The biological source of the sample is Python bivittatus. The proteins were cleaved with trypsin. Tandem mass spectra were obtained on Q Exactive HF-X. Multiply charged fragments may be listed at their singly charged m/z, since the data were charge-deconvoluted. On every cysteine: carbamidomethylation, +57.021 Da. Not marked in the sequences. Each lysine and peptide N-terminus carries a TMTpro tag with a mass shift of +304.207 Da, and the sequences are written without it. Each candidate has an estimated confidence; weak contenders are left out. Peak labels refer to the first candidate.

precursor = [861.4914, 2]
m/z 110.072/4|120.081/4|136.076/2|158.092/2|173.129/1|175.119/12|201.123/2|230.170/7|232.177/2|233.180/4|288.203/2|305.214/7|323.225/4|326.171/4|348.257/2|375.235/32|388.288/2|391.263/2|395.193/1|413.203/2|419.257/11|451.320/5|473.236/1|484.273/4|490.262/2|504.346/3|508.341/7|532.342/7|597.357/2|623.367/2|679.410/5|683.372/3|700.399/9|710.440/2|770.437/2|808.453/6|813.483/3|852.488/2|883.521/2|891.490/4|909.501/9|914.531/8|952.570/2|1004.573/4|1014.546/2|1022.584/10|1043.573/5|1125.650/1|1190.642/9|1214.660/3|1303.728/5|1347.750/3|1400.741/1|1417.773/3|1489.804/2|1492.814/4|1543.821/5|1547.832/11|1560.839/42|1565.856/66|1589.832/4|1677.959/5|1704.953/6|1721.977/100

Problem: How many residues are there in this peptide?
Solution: Number of residues: 12.

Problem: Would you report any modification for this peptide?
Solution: No, none to report.

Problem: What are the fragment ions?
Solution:
- y1 +R, 175.119
- y2 +I, 288.203
- y3 +S, 375.235
- y4 +D, 490.262
- y6 +PL, 700.399
- y7 +L, 813.483
- y8 +T, 914.531
- y9 +E, 1043.573
- y10 +F, 1190.642
- y11 +L, 1303.728
- b1 +N, 419.257
- b2 +L, 532.342
- b3 +F, 679.410
- b4 +E, 808.453
- b5 +T, 909.501
- b6 +L, 1022.584
- b9 +PLD, 1347.750
- y1-NH3, 158.092
- y4-NH3, 473.236
- y6-NH3, 683.372
- b5-H2O, 891.490
- b6-H2O, 1004.573
- a1, 391.263
- a2, 504.346
- precursor-H2O^2, 852.488
- precursor, 1721.977
- internal-PLD, 326.171
- internal-PLDS, 413.203
- immonium F, 120.081
- cleaved tag, 305.214

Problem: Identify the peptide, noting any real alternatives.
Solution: NLFETLPLDSIR - 0.99

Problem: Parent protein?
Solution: Xin actin-binding repeat-containing protein 1-like (LOC103065898, A0A9F5MTW9), residues 486 to 497.

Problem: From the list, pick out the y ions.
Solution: y1, y2, y3, y4, y6, y7, y8, y9, y10 and y11.

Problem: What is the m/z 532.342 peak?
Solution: That's b2 at m/z 532.342, in other words the first 2 residues (NL), charge 1+.